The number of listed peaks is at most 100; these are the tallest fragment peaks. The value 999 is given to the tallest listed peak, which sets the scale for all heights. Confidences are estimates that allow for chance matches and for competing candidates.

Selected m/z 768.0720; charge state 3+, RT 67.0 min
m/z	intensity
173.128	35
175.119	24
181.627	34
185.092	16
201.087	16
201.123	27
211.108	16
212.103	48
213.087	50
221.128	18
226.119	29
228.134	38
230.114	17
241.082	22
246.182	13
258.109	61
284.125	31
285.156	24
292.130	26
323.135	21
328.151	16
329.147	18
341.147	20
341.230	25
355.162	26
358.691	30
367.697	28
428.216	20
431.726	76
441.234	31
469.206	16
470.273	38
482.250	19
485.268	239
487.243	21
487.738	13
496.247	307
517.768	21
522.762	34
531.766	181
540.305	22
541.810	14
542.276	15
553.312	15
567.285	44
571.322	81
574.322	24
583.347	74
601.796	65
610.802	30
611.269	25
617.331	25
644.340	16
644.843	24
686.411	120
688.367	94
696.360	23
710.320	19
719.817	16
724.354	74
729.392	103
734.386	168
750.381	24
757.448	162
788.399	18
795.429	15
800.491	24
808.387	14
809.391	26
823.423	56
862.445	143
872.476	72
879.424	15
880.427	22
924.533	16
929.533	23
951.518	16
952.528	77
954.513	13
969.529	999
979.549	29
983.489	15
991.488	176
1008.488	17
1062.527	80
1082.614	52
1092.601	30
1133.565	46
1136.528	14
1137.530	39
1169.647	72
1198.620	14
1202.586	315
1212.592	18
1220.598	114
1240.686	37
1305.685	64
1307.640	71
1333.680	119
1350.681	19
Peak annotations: [(246.182, "y2"), (686.411, "y6"), (757.448, "y7"), (872.476, "y8"), (969.529, "y9"), (485.268, "y9^2"), (1082.614, "y10"), (541.810, "y10^2"), (1169.647, "y11"), (1240.686, "y12"), (341.230, "b3"), (470.273, "b4"), (571.322, "b5"), (734.386, "b6"), (367.697, "b6^2"), (862.445, "b7"), (431.726, "b7^2"), (991.488, "b8"), (496.247, "b8^2"), (1062.527, "b9"), (531.766, "b9^2"), (1133.565, "b10"), (567.285, "b10^2"), (1220.598, "b11"), (610.802, "b11^2"), (1333.680, "b12"), (951.518, "y9-H2O"), (553.312, "b5-H2O"), (358.691, "b6-H2O^2"), (487.243, "b8-H2O^2"), (487.738, "b8-NH3^2"), (522.762, "b9-H2O^2"), (1202.586, "b11-H2O"), (601.796, "b11-H2O^2"), (1305.685, "a12"), (173.128, "int SL-CO"), (185.092, "int PD-CO"), (201.087, "int EA"), (201.123, "int SL"), (212.103, "int AAS-H2O"), (213.087, "int PD"), (230.114, "int AAS"), (258.109, "int QE"), (284.125, "int PDA"), (292.130, "int YQ"), (328.151, "int PTE"), (329.147, "int QEA"), (441.234, "int PTEL"), (540.305, "int PTELV"), (611.269, "int PDAPTE")]
Rank 1: RAIETYQEAASLPDAPTELVK
Chance of being right: 99%
Elemental formula: C101H164N26O35; Monoisotopic mass: 2301.1852 Da; Bond coverage: 14 of 20; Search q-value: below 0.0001; Neutral mass: 2301.194 Da; Stretches of unproven order: R1-I3, P16-L19, V20-K21

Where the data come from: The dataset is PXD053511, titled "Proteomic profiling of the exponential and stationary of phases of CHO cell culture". Organism(s): Cricetulus griseus. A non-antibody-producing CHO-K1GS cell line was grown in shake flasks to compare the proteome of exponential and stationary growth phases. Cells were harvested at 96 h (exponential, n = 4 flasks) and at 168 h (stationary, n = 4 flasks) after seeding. Sample conditions: strain: CHO-K1GS (non-antibody producing); material: cell pellet; medium: CD FortiCHO with 4 mM L-glutamine; treatment: cycloheximide before harvest; dose: 100 µg/ml for 5 min; time: 96 h (exponential phase). enzyme=trypsin. Instrument: Orbitrap Eclipse, HCD.